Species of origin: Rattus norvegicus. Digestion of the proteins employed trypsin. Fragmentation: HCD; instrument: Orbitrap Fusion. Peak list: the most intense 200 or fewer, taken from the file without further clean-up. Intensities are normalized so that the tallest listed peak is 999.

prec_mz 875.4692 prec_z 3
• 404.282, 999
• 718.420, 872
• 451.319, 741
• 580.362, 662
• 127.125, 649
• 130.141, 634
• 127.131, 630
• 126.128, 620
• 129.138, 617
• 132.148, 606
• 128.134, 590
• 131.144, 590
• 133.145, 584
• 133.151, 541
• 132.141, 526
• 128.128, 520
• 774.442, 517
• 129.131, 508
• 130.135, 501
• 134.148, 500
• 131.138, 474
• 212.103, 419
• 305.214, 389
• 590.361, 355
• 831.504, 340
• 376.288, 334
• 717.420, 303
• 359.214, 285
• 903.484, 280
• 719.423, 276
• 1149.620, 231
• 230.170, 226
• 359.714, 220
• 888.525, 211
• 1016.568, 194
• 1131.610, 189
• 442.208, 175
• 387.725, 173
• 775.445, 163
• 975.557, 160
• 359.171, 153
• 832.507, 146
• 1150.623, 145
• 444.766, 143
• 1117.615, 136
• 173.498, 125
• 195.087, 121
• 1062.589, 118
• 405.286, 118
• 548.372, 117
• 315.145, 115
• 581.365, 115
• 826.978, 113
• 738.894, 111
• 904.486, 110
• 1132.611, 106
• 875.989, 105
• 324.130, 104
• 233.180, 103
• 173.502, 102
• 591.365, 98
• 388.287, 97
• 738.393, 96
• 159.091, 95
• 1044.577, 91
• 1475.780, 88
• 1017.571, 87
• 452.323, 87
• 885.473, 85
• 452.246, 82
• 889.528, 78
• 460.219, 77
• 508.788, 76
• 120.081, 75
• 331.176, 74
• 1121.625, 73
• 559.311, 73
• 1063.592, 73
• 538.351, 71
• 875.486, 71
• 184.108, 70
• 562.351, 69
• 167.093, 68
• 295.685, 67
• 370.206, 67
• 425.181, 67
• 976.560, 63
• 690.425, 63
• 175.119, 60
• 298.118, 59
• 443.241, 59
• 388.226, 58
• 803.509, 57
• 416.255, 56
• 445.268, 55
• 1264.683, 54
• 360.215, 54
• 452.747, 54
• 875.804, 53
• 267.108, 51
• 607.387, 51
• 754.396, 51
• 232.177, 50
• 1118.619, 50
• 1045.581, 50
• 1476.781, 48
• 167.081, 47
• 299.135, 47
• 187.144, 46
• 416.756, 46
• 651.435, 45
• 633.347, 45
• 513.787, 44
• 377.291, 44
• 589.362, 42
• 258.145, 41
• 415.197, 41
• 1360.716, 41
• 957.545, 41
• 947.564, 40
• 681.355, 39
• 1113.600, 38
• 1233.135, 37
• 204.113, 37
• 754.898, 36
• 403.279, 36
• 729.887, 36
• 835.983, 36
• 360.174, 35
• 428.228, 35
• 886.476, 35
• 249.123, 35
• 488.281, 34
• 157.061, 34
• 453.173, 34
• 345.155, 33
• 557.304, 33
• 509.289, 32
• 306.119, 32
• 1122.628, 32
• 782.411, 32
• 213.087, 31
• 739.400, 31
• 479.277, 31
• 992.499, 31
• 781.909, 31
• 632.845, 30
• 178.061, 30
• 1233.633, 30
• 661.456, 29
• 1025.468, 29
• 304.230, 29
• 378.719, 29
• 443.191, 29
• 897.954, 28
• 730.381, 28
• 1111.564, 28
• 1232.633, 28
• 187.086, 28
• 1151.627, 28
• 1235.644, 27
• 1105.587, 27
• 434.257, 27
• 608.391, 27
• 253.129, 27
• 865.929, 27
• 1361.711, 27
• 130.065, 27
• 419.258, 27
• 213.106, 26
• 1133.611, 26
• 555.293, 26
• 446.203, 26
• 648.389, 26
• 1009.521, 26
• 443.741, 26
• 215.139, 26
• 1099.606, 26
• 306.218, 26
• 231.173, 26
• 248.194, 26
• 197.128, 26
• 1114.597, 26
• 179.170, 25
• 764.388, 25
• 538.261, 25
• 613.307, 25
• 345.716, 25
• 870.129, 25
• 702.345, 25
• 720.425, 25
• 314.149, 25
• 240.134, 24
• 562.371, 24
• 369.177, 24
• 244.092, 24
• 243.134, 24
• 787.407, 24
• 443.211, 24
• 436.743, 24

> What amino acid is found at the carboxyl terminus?
The residue is lysine (K).

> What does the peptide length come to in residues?
It contains 18 residues.

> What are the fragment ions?
120.081 → F immonium
126.128 → tag reporter
127.125 → tag reporter
127.131 → tag reporter
128.128 → tag reporter
128.134 → tag reporter
129.131 → tag reporter
129.138 → tag reporter
130.135 → tag reporter
130.141 → tag reporter
131.138 → tag reporter
131.144 → tag reporter
132.141 → tag reporter
132.148 → tag reporter
133.145 → tag reporter
133.151 → tag reporter
134.148 → tag reporter
159.091 → W immonium
167.093 → internal-GH-CO
184.108 → internal-PN-CO
187.144 → internal-TL-CO
195.087 → internal-GH
197.128 → internal-TL-H2O
212.103 → internal-PN
213.106 → internal-PN 13C
215.139 → internal-TL
240.134 → internal-LGS-H2O
243.134 → internal-LE
249.123 → internal-FT
258.145 → internal-LGS
267.108 → internal-HE
299.135 → internal-SPN
305.214 → cleaved tag
306.119 → internal-EGH-H2O
306.218 → cleaved tag 13C
315.145 → internal-WQ
324.130 → internal-EGH
359.171 → internal-PNF
359.214 → y3 2+
359.714 → y3 2+ 13C
360.174 → internal-PNF 13C
360.215 → y3 2+ 13C2
376.288 → a1
377.291 → a1 13C
378.719 → y4-H2O 2+
387.725 → y4 2+
388.226 → y4 2+ 13C
404.282 → b1
405.286 → b1 13C
428.228 → internal-WQL
443.241 → y5-H2O 2+
443.741 → y5-H2O 2+ 13C
446.203 → internal-SPNF
451.319 → y1
452.246 → y5 2+
452.323 → y1 13C
452.747 → y5 2+ 13C
453.173 → internal-EGHE
460.219 → internal-PNFT
508.788 → y6 2+
509.289 → y6 2+ 13C
559.311 → y7 2+
562.351 → y2-H2O
562.371 → a2
580.362 → y2
581.365 → y2 13C
590.361 → b2
591.365 → b2 13C
632.845 → y8 2+
633.347 → y8 2+ 13C
681.355 → y9-NH3 2+
690.425 → a3
702.345 → internal-PNFTLE
717.420 → y3
718.420 → b3
719.423 → b3 13C
720.425 → b3 13C2
729.887 → y10-NH3 2+
738.393 → y10 2+
738.894 → y10 2+ 13C
739.400 → y10 2+ 13C2
774.442 → y4
775.445 → y4 13C
781.909 → y11 2+
782.411 → y11 2+ 13C
803.509 → a4
831.504 → b4
832.507 → b4 13C
885.473 → y5-H2O
886.476 → y5-H2O 13C
888.525 → b5
889.528 → b5 13C
903.484 → y5
904.486 → y5 13C
947.564 → a6
957.545 → b6-H2O
975.557 → b6
976.560 → b6 13C
1016.568 → y6
1017.571 → y6 13C
1044.577 → b7-H2O
1045.581 → b7-H2O 13C
1062.589 → b7
1063.592 → b7 13C
1099.606 → y7-H2O
1117.615 → y7
1118.619 → y7 13C
1121.625 → a8
1122.628 → a8 13C
1131.610 → b8-H2O
1132.611 → b8-H2O 13C
1133.611 → b8-H2O 13C2
1149.620 → b8
1150.623 → b8 13C
1151.627 → b8 13C2
1264.683 → y8
1360.716 → b10
1361.711 → b10 13C
1475.780 → y10
1476.781 → y10 13C

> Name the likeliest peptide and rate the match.
1. (tmtpro)-VWQLGSSSPNFTLEGHEK(tmtpro), 99%

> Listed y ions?
y1, y2, y3, y4, y5, y6, y7, y8, y10 and y11.

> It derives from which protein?
Coatomer subunit beta' (Copb2, O35142), residues 169 to 186.

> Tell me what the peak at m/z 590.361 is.
Ion: b2. m/z: 590.361. Corresponds to the first 2 residues (VW), charge 1+.